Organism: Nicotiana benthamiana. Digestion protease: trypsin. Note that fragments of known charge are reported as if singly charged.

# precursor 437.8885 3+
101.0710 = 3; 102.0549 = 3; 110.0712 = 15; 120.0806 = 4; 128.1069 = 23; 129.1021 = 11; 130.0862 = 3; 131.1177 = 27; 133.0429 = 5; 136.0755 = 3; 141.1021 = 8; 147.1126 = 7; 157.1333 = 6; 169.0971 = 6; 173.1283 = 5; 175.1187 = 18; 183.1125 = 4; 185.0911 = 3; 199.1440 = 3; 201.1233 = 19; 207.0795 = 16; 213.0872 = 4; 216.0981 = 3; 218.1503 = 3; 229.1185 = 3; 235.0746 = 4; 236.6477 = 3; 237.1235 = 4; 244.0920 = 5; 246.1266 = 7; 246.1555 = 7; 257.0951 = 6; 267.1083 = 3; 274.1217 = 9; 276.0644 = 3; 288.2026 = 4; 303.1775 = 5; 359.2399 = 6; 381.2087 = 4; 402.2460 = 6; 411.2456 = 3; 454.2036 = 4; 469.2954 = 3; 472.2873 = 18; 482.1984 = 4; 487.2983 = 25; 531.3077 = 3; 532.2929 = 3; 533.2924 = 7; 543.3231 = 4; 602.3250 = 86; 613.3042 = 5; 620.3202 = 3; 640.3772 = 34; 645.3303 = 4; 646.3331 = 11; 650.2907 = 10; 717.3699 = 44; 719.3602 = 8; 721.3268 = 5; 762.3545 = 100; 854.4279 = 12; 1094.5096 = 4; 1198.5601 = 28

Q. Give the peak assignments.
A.
  101.0710 imm. Q
  102.0549 imm. E
  110.0712 imm. H
  133.0429 imm. C(cam)
  173.1283 a2
  175.1187 y1
  183.1125 b2-H2O
  201.1233 b2
  288.2026 y2
  482.1984 internal SQEH
  620.3202 y5
  717.3699 y6
  854.4279 y7
  1094.5096 y9-NH3
  1198.5601 y10

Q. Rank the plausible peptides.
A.
* ISQEHPTAC(cam)LR, near certain

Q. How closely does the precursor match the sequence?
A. The calculated m/z is 437.8873, so the error is +2.7 ppm.

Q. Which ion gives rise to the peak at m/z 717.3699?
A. The signal at m/z 717.3699 corresponds to y6, namely the last 6 residues (PTACLR), charge 1+.